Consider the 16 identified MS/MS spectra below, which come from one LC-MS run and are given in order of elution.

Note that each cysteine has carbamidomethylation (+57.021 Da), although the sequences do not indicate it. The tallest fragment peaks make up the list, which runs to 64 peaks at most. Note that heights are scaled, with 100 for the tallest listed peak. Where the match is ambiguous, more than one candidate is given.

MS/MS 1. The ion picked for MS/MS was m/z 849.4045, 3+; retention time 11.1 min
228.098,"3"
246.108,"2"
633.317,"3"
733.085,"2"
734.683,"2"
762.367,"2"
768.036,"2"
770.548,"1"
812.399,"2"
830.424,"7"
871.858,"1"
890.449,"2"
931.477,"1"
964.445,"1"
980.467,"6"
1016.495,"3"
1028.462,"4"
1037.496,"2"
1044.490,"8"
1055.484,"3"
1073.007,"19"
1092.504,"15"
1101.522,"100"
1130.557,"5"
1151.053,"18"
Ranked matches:
  SSAVGGGAANDLRGGEQEKEAQSAEK (confidence 90%)
Modifications: none | Chemical formula: C101H168N34O43 | Error: -3.4 ppm | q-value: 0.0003 | From protein: HotDog ACOT-type domain-containing protein (PPAR00522_LOCUS14654, A0A7S0V8N1) | Residues whose order the peaks leave open: S1-A3, G7-A8, A9-D11, L12-E18, A21-K26
Interpreted peaks:
mz,ion
1101.52,y22++
1073.01,y21++
1151.05,y23++
1092.50,y22-H2O++
1044.49,y20++
830.42,y15++
980.47,y18++
228.10,b3-H2O
633.32,y6
246.11,b3
890.45,y8
762.37,y7

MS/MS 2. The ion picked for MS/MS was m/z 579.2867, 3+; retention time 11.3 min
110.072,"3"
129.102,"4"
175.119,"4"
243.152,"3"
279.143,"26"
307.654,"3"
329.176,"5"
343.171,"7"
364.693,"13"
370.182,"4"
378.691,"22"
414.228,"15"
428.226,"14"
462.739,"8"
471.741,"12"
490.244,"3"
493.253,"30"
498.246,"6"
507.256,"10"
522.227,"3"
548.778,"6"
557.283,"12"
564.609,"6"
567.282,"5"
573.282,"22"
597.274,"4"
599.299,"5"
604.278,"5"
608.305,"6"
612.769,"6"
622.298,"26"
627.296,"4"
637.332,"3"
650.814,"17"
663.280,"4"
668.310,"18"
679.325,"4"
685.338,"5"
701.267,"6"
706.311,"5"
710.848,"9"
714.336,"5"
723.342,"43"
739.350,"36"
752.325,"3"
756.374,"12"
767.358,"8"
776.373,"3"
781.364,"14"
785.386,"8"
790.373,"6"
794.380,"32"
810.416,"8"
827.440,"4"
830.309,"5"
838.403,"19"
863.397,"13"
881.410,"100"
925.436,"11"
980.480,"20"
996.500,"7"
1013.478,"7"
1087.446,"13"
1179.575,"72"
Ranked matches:
  RREDGAAVSATEGFNR (confidence 99%)
Modifications: none | Chemical formula: C70H114N26O26 | Error: -0.9 ppm | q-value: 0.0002 | From protein: Glucose-6-phosphate isomerase (PPAR00522_LOCUS15569, A0A7S0V6I9) | Residues whose order the peaks leave open: R2-D4, F14-N15
Interpreted peaks:
mz,ion
881.41,y8
1179.58,y12
723.34,y6
739.35,b7-NH3
794.38,y7
493.25,y4
622.30,y5
279.14,b4++
573.28,parent-H2O+++
378.69,b7++
980.48,y9
668.31,b6-NH3
650.81,b13++
428.23,b8++
781.36,b15++
863.40,y8-H2O
756.37,b7
471.74,b9++
557.28,b4
507.26,b10++
462.74,b9-H2O++
343.17,b6++
790.37,y15++
548.78,b11-H2O++
706.31,y6-NH3
604.28,y5-H2O
685.34,b6
175.12,y1
597.27,b5-NH3
307.65,b5++
776.37,y7-H2O

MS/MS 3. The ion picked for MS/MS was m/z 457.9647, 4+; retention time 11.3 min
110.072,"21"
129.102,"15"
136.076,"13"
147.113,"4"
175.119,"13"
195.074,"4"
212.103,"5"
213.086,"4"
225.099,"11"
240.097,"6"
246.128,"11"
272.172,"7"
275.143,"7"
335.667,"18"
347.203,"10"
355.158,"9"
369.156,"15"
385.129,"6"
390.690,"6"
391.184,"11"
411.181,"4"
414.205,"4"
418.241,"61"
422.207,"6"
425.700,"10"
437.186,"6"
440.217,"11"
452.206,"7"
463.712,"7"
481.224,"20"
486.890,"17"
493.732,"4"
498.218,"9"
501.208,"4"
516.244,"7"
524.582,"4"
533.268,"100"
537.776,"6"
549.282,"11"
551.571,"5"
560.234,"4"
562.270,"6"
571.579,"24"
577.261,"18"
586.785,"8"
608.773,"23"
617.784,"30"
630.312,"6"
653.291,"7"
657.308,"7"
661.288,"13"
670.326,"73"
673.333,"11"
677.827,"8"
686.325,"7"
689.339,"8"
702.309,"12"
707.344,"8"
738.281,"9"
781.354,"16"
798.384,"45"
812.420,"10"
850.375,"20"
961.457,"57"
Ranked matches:
  QELSHCLYQHDAATR (confidence 99%)
Modifications: only the fixed ones | Chemical formula: C76H117N25O26S | Error: -1.4 ppm | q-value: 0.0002 | Residues whose order the peaks leave open: Q1-E2, S4-H5, A13-T14
Interpreted peaks:
mz,ion
533.27,y5
670.33,y6
418.24,y4
961.46,y8
798.38,y7
617.78,y10++
608.77,y10-H2O++
110.07,immonium H
481.22,y8++
335.67,y6++
486.89,y12+++
781.35,y7-NH3
369.16,b6-H2O++
136.08,immonium Y
175.12,y1
225.10,int SH
440.22,b4-H2O
391.18,y7-NH3++
425.70,b7-H2O++
347.20,y3
738.28,b6-NH3
385.13,int SHC
390.69,y7-H2O++
537.78,y9++
240.10,b2-H2O
437.19,int CLY
411.18,int HCL
524.58,y13+++

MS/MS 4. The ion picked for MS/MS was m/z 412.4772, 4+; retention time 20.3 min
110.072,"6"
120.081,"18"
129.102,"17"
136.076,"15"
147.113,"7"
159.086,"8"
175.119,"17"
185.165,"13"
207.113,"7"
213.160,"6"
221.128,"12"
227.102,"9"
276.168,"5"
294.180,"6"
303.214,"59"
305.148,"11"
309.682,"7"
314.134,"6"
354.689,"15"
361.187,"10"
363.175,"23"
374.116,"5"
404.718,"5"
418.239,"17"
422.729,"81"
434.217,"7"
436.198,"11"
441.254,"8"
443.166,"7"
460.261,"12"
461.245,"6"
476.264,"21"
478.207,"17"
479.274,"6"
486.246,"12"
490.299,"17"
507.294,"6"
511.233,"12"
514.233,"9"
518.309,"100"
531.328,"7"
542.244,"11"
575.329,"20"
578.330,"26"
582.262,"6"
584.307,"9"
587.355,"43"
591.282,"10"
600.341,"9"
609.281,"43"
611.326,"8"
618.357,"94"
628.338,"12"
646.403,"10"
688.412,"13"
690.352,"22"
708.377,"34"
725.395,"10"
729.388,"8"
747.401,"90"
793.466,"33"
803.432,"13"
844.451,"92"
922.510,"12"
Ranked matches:
  DPQHIVLPESLDKR (confidence 99%)
Modifications: none | Chemical formula: C72H119N21O23 | Error: +0.6 ppm | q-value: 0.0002 | From protein: Phosphate acetyltransferase (PPAR00522_LOCUS16379, A0A7S0VCB8) | Residues whose order the peaks leave open: D1-H4
Interpreted peaks:
mz,ion
618.36,y5
844.45,y7
747.40,y6
422.73,y7++
303.21,y2
363.18,int PQH
690.35,b6
476.26,int PQHI
575.33,int PQHIV
418.24,y3
175.12,y1
478.21,b4
803.43,b7
185.17,int IV-CO
688.41,int PQHIVL
542.24,int PESLD
591.28,b5
600.34,y5-H2O
227.10,int PE
729.39,y6-H2O
531.33,y4
309.68,y5++
479.27,y8++
110.07,immonium H
213.16,int IV
314.13,int PES

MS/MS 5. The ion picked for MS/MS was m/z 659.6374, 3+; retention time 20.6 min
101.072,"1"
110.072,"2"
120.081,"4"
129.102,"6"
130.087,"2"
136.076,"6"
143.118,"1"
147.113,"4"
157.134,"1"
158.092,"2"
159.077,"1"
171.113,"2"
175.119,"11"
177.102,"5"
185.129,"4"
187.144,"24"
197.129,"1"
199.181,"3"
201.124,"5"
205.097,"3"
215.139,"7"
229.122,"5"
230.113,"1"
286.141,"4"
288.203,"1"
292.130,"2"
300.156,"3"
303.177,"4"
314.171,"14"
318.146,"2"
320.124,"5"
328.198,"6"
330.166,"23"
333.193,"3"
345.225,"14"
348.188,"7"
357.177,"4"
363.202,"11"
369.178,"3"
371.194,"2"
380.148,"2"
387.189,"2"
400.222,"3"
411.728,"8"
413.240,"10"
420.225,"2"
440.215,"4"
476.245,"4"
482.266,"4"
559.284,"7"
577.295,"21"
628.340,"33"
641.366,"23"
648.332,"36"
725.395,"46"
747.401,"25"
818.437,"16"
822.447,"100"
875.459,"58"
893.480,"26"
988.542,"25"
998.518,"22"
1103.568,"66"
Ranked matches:
  GFDAGEDTYQAPPPVEQR (confidence 90%)
Modifications: none | Chemical formula: C86H125N23O31 | Error: -0.4 ppm | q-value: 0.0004 | Residues whose order the peaks leave open: G1-F2, A4-Q10, P14-E16
Interpreted peaks:
mz,ion
822.45,y7
725.40,y6
648.33,int PPPVEQ
628.34,y5
893.48,y8
175.12,y1
363.20,y6++
411.73,y7++
136.08,immonium Y
177.10,a2
320.12,b3
357.18,int VEQ
120.08,immonium F
303.18,y2
205.10,b2
292.13,a3
380.15,int DTY
158.09,y1-NH3
197.13,int PV
101.07,immonium Q

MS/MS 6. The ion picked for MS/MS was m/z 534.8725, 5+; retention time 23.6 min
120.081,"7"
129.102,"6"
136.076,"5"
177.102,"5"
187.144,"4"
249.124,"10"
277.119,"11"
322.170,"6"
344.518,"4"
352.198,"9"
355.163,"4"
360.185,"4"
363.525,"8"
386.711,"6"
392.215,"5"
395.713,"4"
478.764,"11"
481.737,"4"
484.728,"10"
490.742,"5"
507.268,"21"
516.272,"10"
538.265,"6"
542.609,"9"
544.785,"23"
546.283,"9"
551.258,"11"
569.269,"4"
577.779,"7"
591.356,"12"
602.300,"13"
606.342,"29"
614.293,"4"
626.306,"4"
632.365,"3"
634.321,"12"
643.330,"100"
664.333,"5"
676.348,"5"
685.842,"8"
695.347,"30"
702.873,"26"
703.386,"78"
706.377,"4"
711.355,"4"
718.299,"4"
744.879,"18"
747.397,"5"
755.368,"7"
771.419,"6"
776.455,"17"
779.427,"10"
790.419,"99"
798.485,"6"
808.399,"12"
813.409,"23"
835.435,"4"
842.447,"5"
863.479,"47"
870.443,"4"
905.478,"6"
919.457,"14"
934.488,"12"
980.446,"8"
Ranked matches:
  LTPEQAEYIHVSVDGPYKPAHYR (confidence 90%)
Modifications: none | Chemical formula: C122H180N32O36 | Error: +0.9 ppm | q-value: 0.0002 | From protein: Adenosylhomocysteinase (PPAR00522_LOCUS1099, A0A7S0UR49) | Residues whose order the peaks leave open: L1-I9, S12-V13, A20-R23
Interpreted peaks:
mz,ion
643.33,y5
695.35,y12++
813.41,y14++
544.79,y9++
744.88,y13++
602.30,y10++
934.49,y7
516.27,y8++
546.28,y4
542.61,y14+++
363.53,y9+++
771.42,y6
322.17,y5++
136.08,immonium Y
718.30,int PEQAEY
344.52,y8+++
355.16,int PEQ
187.14,a2
626.31,y5-NH3

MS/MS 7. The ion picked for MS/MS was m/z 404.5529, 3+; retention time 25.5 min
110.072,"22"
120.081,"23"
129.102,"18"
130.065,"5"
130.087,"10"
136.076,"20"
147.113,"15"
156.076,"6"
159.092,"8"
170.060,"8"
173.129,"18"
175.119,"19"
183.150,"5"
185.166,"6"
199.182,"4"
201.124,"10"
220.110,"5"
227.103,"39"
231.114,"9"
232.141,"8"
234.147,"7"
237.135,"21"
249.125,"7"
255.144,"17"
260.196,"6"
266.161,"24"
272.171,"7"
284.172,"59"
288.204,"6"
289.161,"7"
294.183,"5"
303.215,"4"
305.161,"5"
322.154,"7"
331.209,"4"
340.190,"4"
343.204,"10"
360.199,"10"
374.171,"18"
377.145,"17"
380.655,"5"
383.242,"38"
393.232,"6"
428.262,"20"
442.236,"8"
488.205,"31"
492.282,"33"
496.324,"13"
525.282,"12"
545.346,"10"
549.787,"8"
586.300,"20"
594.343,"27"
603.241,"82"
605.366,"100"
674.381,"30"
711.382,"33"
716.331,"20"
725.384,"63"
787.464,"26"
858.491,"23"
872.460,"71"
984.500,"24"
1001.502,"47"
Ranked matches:
  IPEFNDLVHK (confidence 99%)
Modifications: none | Chemical formula: C56H86N14O16 | Error: +1.9 ppm | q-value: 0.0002 | Residues whose order the peaks leave open: N5-D6
Interpreted peaks:
mz,ion
603.24,int PEFND
872.46,y7
725.38,y6
284.17,y2
1001.50,y8
383.24,y3
266.16,y2-H2O
120.08,immonium F
110.07,immonium H
716.33,b6
374.17,int PEF
129.10,y1-H2O
377.15,int FND
147.11,y1
496.32,y4
130.09,y1-NH3
549.79,y9++
183.15,a2
340.19,b3

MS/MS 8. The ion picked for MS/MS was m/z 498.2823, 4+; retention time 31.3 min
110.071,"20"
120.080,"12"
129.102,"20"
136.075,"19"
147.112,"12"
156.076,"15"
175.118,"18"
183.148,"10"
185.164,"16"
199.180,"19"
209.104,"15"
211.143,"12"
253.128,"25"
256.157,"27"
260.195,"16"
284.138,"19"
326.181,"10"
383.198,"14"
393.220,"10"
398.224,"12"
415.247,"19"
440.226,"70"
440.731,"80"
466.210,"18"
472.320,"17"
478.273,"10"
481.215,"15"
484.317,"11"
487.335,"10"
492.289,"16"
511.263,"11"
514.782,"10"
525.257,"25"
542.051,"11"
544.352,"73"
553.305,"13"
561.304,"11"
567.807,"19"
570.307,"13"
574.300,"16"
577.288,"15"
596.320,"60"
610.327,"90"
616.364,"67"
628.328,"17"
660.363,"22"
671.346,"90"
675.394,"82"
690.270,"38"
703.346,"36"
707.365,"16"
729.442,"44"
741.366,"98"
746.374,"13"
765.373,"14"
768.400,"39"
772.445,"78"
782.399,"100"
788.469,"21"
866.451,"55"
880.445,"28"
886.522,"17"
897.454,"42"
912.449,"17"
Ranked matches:
  LVHAAIEKDFHIGEGLLK (confidence 90%)
Modifications: none | Chemical formula: C92H148N24O25 | Error: -2.3 ppm | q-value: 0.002 | From protein: MalT-like TPR region domain-containing protein (PPAR00522_LOCUS16851, A0A7S0YML5) | Residues whose order the peaks leave open: L1-A5, I6-H11, G13-L16
Interpreted peaks:
mz,ion
616.36,y6
729.44,y7
129.10,y1-H2O
110.07,immonium H
492.29,b5
260.20,y2
185.16,a2
120.08,immonium F
147.11,y1

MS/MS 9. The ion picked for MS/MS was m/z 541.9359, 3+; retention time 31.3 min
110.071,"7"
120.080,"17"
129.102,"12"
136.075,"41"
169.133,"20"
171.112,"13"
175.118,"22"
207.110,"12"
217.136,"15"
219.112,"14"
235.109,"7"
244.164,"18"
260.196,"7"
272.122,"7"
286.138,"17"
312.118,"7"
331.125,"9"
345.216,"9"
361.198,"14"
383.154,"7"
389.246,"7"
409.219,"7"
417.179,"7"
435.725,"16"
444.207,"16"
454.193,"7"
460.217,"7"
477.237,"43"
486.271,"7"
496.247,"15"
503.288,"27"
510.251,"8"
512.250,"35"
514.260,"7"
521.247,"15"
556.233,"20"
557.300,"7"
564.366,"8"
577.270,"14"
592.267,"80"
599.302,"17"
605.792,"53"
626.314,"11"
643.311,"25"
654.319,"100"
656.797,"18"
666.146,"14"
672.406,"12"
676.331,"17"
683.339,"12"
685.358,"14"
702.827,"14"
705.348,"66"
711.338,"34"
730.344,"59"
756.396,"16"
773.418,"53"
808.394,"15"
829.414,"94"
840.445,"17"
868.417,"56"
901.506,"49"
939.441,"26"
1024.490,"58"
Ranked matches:
  LSDQLQAYIDNTSR (confidence 99%)
Modifications: none | Chemical formula: C68H110N20O26 | Error: -2.5 ppm | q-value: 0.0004 | From protein: methionine--tRNA ligase (PPAR00522_LOCUS8870, A0A7S0UYL9) | Residues whose order the peaks leave open: L1-Q4, N11-S13
Interpreted peaks:
mz,ion
592.27,y5
705.35,y6
868.42,y7
477.24,y4
136.08,immonium Y
939.44,y8
175.12,y1
756.40,b7
444.21,b4
685.36,b6
331.13,int SDQ
460.22,y4-NH3
557.30,b5

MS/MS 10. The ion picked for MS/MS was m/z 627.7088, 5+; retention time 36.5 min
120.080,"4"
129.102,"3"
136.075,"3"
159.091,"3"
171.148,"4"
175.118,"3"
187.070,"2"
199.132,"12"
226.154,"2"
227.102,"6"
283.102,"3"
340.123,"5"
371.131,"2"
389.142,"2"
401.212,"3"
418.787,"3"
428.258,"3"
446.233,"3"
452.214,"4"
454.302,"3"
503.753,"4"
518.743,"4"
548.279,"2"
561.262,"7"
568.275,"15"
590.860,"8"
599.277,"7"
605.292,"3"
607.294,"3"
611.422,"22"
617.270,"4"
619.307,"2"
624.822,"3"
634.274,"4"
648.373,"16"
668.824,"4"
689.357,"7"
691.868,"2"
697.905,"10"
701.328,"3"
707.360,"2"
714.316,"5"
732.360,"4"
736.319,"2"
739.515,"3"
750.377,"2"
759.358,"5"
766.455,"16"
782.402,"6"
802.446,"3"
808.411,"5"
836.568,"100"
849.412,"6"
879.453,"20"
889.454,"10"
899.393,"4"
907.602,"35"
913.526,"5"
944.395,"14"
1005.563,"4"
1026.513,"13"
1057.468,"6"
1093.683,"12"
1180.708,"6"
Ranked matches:
  VFEGVHLSHEIIEPFYNSM[Oxidation]SIKDEAAR (confidence 90%)
Modifications: oxidation on M19 | Chemical formula: C140H212N36O44S | Error: -3.3 ppm | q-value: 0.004 | From protein: Glutathione S-transferase (PPAR00522_LOCUS2327, A0A7S0ULC7) | Residues whose order the peaks leave open: V1-H9, I12-Y16, N17-S20, E24-A26
Interpreted peaks:
mz,ion
568.28,b10++
689.36,y6
561.26,y5
120.08,immonium F
503.75,b9++
624.82,b11++
136.08,immonium Y
175.12,y1
446.23,y4
802.45,y7
619.31,y11++

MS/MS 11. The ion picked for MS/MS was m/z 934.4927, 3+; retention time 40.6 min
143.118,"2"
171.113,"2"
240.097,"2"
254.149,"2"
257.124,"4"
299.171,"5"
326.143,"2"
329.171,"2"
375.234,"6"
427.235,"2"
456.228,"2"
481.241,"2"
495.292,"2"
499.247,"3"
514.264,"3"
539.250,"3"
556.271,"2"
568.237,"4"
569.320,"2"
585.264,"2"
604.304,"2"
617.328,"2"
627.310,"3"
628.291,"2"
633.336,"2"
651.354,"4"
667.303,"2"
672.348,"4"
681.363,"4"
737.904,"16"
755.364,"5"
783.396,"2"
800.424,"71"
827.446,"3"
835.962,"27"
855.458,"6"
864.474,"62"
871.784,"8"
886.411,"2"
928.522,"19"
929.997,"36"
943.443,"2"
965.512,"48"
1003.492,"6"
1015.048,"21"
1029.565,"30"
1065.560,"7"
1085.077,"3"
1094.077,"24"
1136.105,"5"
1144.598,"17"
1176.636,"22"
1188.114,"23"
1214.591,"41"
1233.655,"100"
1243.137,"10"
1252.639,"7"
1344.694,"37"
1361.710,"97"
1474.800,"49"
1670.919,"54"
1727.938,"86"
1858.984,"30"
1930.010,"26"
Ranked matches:
  AVQQSTGTVAMGPVIQGFTKPVNDLSR (confidence 99%)
Modifications: none | Chemical formula: C121H201N35O39S | Error: +0.8 ppm | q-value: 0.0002 | From protein: Phosphate acetyltransferase (PPAR00522_LOCUS16379, A0A7S0VCB8) | Residues whose order the peaks leave open: A1-V2, P13-V14, P21-V22, N23-D24, L25-R27
Interpreted peaks:
mz,ion
1233.66,y11
1361.71,y12
1727.94,y16
800.42,y7
864.47,y16++
1670.92,y15
1474.80,y13
965.51,y18++
1344.69,y12-NH3
930.00,y17++
1858.98,y17
1029.57,y9
835.96,y15++
1930.01,y18
1094.08,y21++
1188.11,y23++
1176.64,y10
1015.05,y19++
928.52,y8
1144.60,y22++
737.90,y13++
1243.14,y24-H2O++
1065.56,y20++
375.23,y3
755.36,b8-H2O
299.17,b3
257.12,int QQ
681.36,y12++
672.35,y12-H2O++
1085.08,y21-H2O++
827.45,y15-NH3++
514.26,b5
604.30,y5
427.24,b4
617.33,y11++
171.11,b2
143.12,a2
495.29,int PVIQG
254.15,int GPV
783.40,y7-NH3

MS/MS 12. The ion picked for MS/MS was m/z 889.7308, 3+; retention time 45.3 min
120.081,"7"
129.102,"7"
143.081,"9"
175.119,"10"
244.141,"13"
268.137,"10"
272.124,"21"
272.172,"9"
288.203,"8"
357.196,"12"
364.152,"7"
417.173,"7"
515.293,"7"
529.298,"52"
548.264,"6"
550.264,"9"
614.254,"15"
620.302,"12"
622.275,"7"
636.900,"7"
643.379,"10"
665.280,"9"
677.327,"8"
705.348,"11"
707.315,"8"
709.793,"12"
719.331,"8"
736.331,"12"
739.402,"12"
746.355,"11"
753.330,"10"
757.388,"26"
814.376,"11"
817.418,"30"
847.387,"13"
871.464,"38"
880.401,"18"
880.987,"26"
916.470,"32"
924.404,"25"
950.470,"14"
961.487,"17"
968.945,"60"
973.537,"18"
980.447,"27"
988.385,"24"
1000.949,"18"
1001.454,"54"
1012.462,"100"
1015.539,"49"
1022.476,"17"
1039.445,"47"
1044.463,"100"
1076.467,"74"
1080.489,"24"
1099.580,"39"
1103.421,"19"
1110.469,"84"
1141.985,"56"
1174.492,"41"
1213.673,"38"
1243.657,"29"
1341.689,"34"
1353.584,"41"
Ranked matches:
  AAEIMEYTDLLDKADSTADM[Oxidation]YER (confidence 90%)
Modifications: oxidation on M20 | Chemical formula: C112H175N27O44S2 | Error: -0.8 ppm | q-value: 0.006 | From protein: Oxysterol-binding protein (PPAR00522_LOCUS22186, A0A7S0VRR3) | Residues whose order the peaks leave open: E6-A14, S16-D19, M20-E22
Interpreted peaks:
mz,ion
1044.46,y18-CH4SO++
1110.47,y10-CH4SO
1076.47,y18++
1141.99,y19++
1353.58,y12-CH4SO
924.40,y8-CH4SO
988.39,y8
272.12,b3
1103.42,y9
614.25,y4
175.12,y1
143.08,b2
665.28,y5-CH4SO

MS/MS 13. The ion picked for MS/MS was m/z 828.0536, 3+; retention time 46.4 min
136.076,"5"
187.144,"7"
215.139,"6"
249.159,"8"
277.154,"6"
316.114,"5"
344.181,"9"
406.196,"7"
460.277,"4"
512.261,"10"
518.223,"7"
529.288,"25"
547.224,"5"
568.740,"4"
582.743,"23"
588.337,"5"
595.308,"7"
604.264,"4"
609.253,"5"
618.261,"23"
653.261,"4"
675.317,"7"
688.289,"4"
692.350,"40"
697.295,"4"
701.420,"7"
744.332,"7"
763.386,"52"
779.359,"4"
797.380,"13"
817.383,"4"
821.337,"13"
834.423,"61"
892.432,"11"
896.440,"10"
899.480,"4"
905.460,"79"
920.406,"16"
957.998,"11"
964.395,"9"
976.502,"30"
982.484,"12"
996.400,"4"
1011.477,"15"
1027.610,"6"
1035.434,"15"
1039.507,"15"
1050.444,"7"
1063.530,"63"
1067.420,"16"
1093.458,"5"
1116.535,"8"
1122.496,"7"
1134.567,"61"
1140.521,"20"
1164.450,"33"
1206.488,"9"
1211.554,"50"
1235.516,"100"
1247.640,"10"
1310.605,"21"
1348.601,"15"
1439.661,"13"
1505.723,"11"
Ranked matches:
  APHSPDSEVDEAIASAAAAYPAWR (confidence 90%)
Modifications: none | Chemical formula: C109H160N30O37 | Error: -6.9 ppm | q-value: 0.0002 | From protein: methylmalonate-semialdehyde dehydrogenase (CoA acylating) (PPAR00522_LOCUS416, A0A7S0UIT6) | Residues whose order the peaks leave open: A1-E8, P21-R24
Interpreted peaks:
mz,ion
1235.52,b12
905.46,y8
1063.53,y10
834.42,y7
1134.57,y11
763.39,y6
692.35,y5
976.50,y9
529.29,y4
582.74,b11++
618.26,b12++
920.41,b9
1348.60,b13
1035.43,b10
821.34,b8
1247.64,y12
512.26,y4-NH3
518.22,b10++
675.32,y5-NH3
136.08,immonium Y
609.25,b12-H2O++
316.11,int DEA

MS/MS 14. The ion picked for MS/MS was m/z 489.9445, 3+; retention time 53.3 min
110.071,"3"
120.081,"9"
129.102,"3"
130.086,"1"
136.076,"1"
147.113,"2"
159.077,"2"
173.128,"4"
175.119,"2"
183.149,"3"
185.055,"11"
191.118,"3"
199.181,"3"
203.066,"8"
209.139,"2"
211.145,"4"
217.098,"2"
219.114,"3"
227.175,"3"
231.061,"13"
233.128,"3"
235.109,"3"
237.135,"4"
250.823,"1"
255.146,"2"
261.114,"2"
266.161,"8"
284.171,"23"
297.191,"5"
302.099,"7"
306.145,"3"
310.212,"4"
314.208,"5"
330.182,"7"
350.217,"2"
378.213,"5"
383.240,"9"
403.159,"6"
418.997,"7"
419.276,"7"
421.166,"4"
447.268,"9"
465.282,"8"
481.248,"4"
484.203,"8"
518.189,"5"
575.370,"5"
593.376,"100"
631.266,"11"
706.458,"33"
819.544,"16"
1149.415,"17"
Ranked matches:
  DDAFSLLLPIVHK (confidence 99%)
Modifications: none | Chemical formula: C69H110N16O19 | Error: -1.1 ppm | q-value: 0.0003 | From protein: TOG domain-containing protein (PPAR00522_LOCUS3830, A0A7S0Y9B7) | Residues whose order the peaks leave open: F4-L6, P9-I10
Interpreted peaks:
mz,ion
593.38,y5
706.46,y6
284.17,y2
819.54,y7
231.06,b2
631.27,b6-H2O
120.08,immonium F
383.24,y3
447.27,int PIVH
266.16,y2-H2O
203.07,a2
302.10,b3
297.19,y5++
314.21,int SLL
518.19,b5-H2O
237.14,int VH
211.15,int LP
310.21,int PIV
110.07,immonium H
191.12,int AF-CO
235.11,int FS
219.11,int AF
183.15,int LP-CO
306.15,int AFS
129.10,y1-H2O
227.18,int LL
199.18,int LL-CO
350.22,int IVH
147.11,y1
209.14,int VH-CO
217.10,int FS-H2O
130.09,y1-NH3

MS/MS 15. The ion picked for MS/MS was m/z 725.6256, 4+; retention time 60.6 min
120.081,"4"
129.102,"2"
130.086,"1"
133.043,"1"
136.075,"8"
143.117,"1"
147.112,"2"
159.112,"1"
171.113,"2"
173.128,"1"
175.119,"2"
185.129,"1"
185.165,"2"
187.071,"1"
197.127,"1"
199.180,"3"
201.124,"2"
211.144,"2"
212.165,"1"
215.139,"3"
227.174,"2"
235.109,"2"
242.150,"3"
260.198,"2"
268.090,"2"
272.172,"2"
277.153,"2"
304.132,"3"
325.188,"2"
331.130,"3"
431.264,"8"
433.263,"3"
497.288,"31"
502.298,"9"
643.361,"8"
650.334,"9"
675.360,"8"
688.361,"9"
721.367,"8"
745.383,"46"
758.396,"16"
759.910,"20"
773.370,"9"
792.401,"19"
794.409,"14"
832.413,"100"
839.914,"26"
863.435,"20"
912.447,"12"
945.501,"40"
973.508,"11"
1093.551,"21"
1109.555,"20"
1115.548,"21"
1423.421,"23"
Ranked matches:
  ADSKDKLTALIQYACLYISGGEAGNIK (confidence 90%)
Modifications: only the fixed ones | Chemical formula: C127H207N33O42S | Error: -2.2 ppm | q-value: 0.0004 | From protein: Peroxisomal biogenesis factor 11 (PPAR00522_LOCUS13020, A0A7S0YFR0) | Residues whose order the peaks leave open: A1-D2, S3-L7, T8-A14, C15-Y17, G21-E22, G24-N25
Interpreted peaks:
mz,ion
832.41,y9
745.38,y8
945.50,y10
759.91,b14++
758.40,b7
502.30,y5
688.36,y7
431.26,y4
721.37,parent-NH3++++
136.08,immonium Y
199.18,int LI-CO
242.15,int IQ
215.14,int LT
129.10,y1-H2O
147.11,y1
201.12,int IS
235.11,int YA
277.15,int LY
260.20,y2
227.17,int LI
130.09,y1-NH3
187.07,b2
197.13,int LT-H2O
173.13,int IS-CO
185.13,int AL
133.04,immonium C(cam)

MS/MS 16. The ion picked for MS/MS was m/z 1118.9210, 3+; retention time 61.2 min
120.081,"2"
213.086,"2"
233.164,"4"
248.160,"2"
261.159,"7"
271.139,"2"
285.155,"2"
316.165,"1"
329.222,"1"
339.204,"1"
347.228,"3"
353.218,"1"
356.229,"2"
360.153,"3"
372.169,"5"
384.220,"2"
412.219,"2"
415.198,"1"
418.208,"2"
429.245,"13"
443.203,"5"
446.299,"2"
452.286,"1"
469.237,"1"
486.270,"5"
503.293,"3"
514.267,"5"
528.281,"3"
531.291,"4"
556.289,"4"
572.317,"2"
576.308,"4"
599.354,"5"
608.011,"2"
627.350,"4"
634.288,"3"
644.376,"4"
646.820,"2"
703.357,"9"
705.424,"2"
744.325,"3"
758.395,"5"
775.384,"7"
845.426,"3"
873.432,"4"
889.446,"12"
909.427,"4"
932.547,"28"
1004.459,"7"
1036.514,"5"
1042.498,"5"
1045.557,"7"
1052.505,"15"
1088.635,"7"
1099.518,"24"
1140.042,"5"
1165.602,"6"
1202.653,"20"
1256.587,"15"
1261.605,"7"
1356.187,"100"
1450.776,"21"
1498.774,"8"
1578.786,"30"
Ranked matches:
  IFVGNLPFATTDEELKETFNGVGGLTSAVVTK (confidence 90%)
Modifications: none | Chemical formula: C152H240N36O49 | Error: +0.5 ppm | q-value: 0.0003 | From protein: Uncharacterized protein (PPAR00522_LOCUS20452, A0A7S0VLB8) | Residues whose order the peaks leave open: I1-F2, V3-N5, P7-E17, T18-F19, G21-V22, G23-L25, T26-A28, T31-K32
Interpreted peaks:
mz,ion
1356.19,y26++
932.55,y10
1450.78,y15
1202.65,y13
429.25,int LPFA
1088.64,y12
261.16,b2
514.27,b5-NH3
531.29,b5
233.16,a2
644.38,b6
627.35,b6-NH3
503.29,a5
347.23,y3
271.14,int VGN
446.30,y4
705.42,y7
384.22,int VGNL
418.21,int FVGN
120.08,immonium F
285.16,int GNL
248.16,y2
329.22,y3-H2O
316.17,int PFA

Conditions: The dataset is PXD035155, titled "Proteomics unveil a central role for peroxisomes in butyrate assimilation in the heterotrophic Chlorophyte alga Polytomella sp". The sample derives from Polytomella sp. SAG 198.80. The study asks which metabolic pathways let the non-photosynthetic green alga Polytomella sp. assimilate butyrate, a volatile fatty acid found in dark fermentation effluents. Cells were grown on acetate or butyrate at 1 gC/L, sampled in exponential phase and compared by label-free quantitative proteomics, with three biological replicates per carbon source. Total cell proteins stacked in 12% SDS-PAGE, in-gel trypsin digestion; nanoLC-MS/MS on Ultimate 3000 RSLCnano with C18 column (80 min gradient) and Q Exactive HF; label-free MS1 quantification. Recorded for this sample: strain: SAG 198.80; material: cells; medium: HBP medium with butyrate (1 gC/L); time: exponential growth phase. Digested with trypsin. The data come from Q Exactive HF.